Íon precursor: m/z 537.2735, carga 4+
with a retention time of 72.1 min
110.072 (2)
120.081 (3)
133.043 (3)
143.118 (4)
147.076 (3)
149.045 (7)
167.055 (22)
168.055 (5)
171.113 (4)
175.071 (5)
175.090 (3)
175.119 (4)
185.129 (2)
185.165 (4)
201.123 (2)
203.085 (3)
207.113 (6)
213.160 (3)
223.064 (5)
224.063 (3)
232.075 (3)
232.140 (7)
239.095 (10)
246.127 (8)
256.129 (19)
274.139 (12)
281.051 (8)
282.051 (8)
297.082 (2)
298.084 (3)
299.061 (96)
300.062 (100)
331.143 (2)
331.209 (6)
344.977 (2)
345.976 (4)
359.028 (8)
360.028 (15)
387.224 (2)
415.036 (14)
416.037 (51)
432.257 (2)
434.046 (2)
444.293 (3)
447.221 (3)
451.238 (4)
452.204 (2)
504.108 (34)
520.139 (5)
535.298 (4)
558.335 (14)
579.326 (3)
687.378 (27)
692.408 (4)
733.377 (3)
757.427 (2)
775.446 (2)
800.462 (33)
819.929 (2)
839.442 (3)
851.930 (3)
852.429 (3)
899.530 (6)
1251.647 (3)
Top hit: VAC(cam)IGAWHPSK(gg)VM(ox)FSVAR
Chance of being right: 0.90
Not ruled out: none
Formula: C95H148N28O25S2; Calculated mass: 2145.0612 Da; Share of listed intensity explained: 6%; Source protein: 60s ribosomal protein l3 (A0A0F7SSD0); Organism: Phaffia rhodozyma; Neutral mass: 2145.065 Da; Residues whose order the peaks leave open: V1-A2, G5-H8, P9-M13, S15-A17
Fragment ions:
110.07 Imm-H
120.08 Imm-F
133.04 Imm-C(cam)
143.12 a2
171.11 b2
175.12 y1
331.14 b3
432.26 y4
579.33 y5
819.93 y14-CH4SO^2
851.93 y14^2
852.43 y14^2 13C
1251.65 y10

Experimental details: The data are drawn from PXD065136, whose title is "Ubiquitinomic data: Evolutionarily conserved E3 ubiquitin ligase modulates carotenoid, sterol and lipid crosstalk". In terms of species, the sample is from Phaffia rhodozyma. Sample details: strain: CBS 6938; material: cells; time: 12 h culture; extract: K-ε-GG ubiquitin remnant peptide enrichment. The protease used was trypsin. Recorded with HCD fragmentation (instrument: Q Exactive HF-X).